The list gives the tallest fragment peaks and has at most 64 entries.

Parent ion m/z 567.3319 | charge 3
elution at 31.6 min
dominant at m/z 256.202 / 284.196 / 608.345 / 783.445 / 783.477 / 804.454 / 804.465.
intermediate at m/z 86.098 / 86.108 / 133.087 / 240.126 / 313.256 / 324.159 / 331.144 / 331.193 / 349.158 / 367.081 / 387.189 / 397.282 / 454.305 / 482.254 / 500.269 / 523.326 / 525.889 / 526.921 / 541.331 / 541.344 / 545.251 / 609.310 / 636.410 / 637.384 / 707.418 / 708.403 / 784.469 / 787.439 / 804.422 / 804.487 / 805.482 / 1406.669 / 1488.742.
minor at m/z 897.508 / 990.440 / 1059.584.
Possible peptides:
* [Carbamidomethyl]-LIIGSLEIPVFNSIK [favoured]
Peak labels: 608.345 is y5; 707.418 is y6; 804.465 is y7; 284.196 is b2; 397.282 is b3; 454.305 is b4; 541.331 is b5; 783.477 is b7; 787.439 is y7-17; 523.326 is b5-18; 636.410 is b6-18; 256.202 is a2; 387.189 is internal GSLE; 86.098 is immonium L/I

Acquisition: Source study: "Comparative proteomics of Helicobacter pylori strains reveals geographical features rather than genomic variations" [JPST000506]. Digestion of the proteins employed trypsin.